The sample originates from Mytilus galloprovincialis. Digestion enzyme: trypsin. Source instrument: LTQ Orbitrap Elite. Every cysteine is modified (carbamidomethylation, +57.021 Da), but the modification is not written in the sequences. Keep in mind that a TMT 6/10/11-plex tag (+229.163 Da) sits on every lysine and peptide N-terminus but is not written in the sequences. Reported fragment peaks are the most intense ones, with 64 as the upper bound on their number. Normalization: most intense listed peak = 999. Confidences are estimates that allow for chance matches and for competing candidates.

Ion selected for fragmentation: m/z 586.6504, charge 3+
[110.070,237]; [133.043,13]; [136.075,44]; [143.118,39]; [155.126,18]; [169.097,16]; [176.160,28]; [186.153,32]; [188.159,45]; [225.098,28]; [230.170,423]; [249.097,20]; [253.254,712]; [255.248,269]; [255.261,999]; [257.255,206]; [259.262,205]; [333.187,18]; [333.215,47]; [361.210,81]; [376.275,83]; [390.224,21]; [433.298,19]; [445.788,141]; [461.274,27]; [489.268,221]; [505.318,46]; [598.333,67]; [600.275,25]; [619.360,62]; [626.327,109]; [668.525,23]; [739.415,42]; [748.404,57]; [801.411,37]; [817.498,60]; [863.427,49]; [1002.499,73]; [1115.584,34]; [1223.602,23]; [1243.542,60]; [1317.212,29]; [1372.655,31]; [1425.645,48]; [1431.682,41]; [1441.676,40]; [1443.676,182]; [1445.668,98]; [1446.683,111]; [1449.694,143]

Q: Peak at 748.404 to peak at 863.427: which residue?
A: The difference is 115.023, which corresponds to aspartate (D), residue mass 115.027.

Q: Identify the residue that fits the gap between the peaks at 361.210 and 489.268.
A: Taking the difference yields 128.058, in agreement with glutamine (Q), residue mass 128.059.

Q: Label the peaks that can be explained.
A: 376.275 y1 +K; 505.318 y2 +E; 619.360 y3 +N; 748.404 y4 +E; 863.427 y5 +D; 361.210 b1 +M; 489.268 b2 +Q; 626.327 b3 +H; 739.415 b4 +L; 1002.499 y6-NH3; 1115.584 y7-NH3; 333.215 a1; 461.274 a2; 598.333 a3; 110.070 immonium H; 230.170 tag ion

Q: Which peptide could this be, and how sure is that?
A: MQHLRDENEK
Estimated probability: 0.99

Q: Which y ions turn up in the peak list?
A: y1, y2, y3, y4 and y5.

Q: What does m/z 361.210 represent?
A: m/z 361.210 = b1; the first residue (M), charge 1+.

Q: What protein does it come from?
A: Tropomyosin (MGAL_10B038529, A0A8B6F9E9), residues 17 to 26.